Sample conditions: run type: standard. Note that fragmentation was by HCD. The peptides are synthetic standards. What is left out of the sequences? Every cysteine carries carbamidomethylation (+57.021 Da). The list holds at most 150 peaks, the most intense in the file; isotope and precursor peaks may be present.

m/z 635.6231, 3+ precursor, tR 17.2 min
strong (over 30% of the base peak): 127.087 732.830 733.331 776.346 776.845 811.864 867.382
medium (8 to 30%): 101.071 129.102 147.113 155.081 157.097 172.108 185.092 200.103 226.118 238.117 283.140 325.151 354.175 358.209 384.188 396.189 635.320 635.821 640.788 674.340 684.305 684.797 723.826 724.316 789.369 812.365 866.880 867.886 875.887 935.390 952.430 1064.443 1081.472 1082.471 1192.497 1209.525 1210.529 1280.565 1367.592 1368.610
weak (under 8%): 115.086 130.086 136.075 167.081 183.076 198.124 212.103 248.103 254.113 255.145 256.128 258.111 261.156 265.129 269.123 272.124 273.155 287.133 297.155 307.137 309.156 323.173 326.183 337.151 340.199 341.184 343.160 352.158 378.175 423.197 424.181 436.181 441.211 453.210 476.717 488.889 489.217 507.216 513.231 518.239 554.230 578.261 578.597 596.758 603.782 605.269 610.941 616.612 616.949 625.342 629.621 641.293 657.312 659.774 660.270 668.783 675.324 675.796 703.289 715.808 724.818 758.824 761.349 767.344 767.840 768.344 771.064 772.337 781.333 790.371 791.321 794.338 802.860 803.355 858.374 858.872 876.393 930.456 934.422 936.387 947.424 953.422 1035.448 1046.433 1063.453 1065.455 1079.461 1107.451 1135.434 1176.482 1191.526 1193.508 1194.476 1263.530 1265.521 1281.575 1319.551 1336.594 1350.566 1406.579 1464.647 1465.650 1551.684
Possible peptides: {"GPQASPSAQEYDRCPNK": 0.99}
Theoretical neutral mass: 1903.8483 Da | Mass error: -0.4 ppm | Share of listed intensity explained: 82% | Bonds covered: 16 of 16 | Measured neutral mass: 1903.847 Da | Order taken from the database: none
Annotation: 101.071 [immonium Q] | 127.087 [a2] | 129.102 [y1-H2O] | 130.086 [y1-NH3] | 136.075 [immonium Y] | 147.113 [y1] | 155.081 [b2] | 157.097 [int SP-CO] | 167.081 [int SP-H2O] | 172.108 [int QA-CO] | 185.092 [int SP] | 198.124 [int PQ-CO] | 200.103 [int QA] | 212.103 [int PN] | 226.118 [int PQ] | 238.117 [int ASP-H2O] | 254.113 [int SPS-H2O] | 255.145 [a3] | 256.128 [int ASP] | 258.111 [int QE] | 261.156 [y2] | 265.129 [b3-H2O] | 269.123 [int QAS-H2O] | 272.124 [int SPS] | 283.140 [b3] | 287.133 [int QAS] | 297.155 [int PQA] | 326.183 [a4] | 337.151 [b4-NH3] | 340.199 [y3-H2O] | 341.184 [y3-NH3] | 343.160 [int ASPS] | 354.175 [b4] | 358.209 [y3] | 384.188 [int PQAS] | 423.197 [b5-H2O] | 424.181 [b5-NH3] | 441.211 [b5] | 476.717 [y7²⁺] | 513.231 [int PSAQE] | 518.239 [y4] | 596.758 [y9-NH3²⁺] | 605.269 [y9²⁺] | 616.612 [y16³⁺] | 616.949 [y16³⁺ 13C] | 629.621 [p-H2O³⁺] | 640.788 [y10²⁺] | 641.293 [y10²⁺ 13C] | 657.312 [y5-NH3] | 674.340 [y5] | 675.796 [y11-NH3²⁺] | 684.305 [y11²⁺] | 723.826 [y12-H2O²⁺] | 724.316 [y12-NH3²⁺] | 724.818 [y12-NH3²⁺ 13C] | 732.830 [y12²⁺] | 733.331 [y12²⁺ 13C] | 767.344 [y13-H2O²⁺] | 767.840 [y13-NH3²⁺] | 768.344 [y13-NH3²⁺ 13C] | 772.337 [y6-NH3] | 776.346 [y13²⁺] | 776.845 [y13²⁺ 13C] | 789.369 [y6] | 790.371 [y6 13C] | 802.860 [y14-H2O²⁺] | 803.355 [y14-H2O²⁺ 13C] | 811.864 [y14²⁺] | 812.365 [y14²⁺ 13C] | 867.382 [y15-NH3²⁺] | 867.886 [y15-NH3²⁺ 13C] | 875.887 [y15²⁺] | 876.393 [y15²⁺ 13C] | 934.422 [y7-H2O] | 952.430 [y7] | 1063.453 [y8-H2O] | 1064.443 [y8-NH3] | 1065.455 [y8-NH3 13C] | 1081.472 [y8] | 1082.471 [y8 13C] | 1191.526 [y9-H2O] | 1192.497 [y9-NH3] | 1193.508 [y9-NH3 13C] | 1209.525 [y9] | 1210.529 [y9 13C] | 1263.530 [y10-NH3] | 1280.565 [y10] | 1281.575 [y10 13C] | 1350.566 [y11-NH3] | 1367.592 [y11] | 1464.647 [y12] | 1465.650 [y12 13C] | 1551.684 [y13]